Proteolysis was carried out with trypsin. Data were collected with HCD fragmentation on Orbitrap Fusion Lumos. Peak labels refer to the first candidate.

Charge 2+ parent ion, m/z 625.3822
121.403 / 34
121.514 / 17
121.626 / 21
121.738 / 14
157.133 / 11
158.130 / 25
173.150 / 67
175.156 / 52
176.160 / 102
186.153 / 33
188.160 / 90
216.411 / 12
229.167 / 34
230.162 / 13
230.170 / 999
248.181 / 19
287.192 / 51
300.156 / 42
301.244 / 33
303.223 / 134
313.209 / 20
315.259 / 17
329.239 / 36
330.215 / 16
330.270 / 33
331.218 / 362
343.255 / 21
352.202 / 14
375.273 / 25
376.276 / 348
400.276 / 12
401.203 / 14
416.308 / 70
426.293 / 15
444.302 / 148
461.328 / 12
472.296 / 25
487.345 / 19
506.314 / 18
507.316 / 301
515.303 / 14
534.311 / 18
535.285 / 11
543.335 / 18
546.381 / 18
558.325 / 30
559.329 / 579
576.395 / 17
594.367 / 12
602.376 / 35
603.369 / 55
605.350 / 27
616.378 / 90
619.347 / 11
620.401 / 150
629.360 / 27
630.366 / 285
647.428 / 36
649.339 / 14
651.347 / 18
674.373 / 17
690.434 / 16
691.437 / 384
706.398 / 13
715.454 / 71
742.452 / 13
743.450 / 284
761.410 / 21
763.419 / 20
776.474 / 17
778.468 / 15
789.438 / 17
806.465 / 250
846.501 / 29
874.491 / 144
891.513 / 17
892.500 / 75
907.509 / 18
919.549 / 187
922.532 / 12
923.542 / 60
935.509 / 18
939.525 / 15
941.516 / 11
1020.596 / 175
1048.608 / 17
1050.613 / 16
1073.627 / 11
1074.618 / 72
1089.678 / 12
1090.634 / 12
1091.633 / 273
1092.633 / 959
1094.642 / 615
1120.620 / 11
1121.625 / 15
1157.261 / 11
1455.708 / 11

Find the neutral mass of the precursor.
(m/z − 1.00728) × 2 = 1248.750 Da.

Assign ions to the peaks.
ion	m/z
y1	376.28
y2	507.32
y3	620.40
y4	691.44
y5	806.47
y6	919.55
b1	331.22
b2	444.30
b3	559.33
b4	630.37
b5	743.45
b6	874.49
y3-NH3	603.37
y5-NH3	789.44
b2-H2O	426.29
a1	303.22
a2	416.31
a4	602.38
a5	715.45
a6	846.50
parent-H2O(2+)	616.38
internal IDA	300.16
intact tag	230.17

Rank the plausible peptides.
[TMT6plex]-TIDALMK[TMT6plex] - 99%

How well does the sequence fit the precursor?
The calculated m/z comes out at 625.3831, for an error of -1.5 ppm.

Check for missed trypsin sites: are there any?
The peptide contains none.

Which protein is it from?
Small ribosomal subunit protein uS10 (rpsJ, Q31PV6), residues 86 to 92.